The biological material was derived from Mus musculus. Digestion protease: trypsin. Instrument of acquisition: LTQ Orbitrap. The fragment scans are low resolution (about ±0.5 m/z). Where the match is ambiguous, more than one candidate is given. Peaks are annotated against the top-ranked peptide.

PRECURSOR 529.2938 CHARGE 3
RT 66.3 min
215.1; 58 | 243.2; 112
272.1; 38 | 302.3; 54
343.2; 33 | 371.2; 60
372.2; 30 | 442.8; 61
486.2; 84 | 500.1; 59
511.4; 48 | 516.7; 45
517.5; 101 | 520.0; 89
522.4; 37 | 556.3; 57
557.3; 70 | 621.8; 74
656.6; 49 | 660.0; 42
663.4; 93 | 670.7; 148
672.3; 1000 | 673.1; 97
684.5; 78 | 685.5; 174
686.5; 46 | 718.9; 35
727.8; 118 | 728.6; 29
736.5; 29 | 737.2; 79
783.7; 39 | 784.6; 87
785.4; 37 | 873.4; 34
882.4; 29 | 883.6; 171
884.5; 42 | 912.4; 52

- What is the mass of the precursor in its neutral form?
  1584.860 Da, calculated as (m/z − 1.00728) × 3.

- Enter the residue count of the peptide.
  15 amino acid residues.

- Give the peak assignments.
  a2 at 215.1 | b2 at 243.2 | y4 at 486.2 | y10(2+) at 500.1 | y11(2+) at 556.3 | y5 at 557.3 | y12(2+) at 621.8 | y6 at 656.6 | y13-18(2+) at 663.4 | y13(2+) at 672.3 | y14(2+) at 737.2

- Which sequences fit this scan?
  IETMLGDVAVAVHPK[+6.0201] 0.98

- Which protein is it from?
  Valine--tRNA ligase (Vars1, Q9Z1Q9), residues 537 to 551.

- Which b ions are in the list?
  b2.

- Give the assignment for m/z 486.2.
  m/z 486.2 represents y4, namely the last 4 residues (VHPK), charge 1+.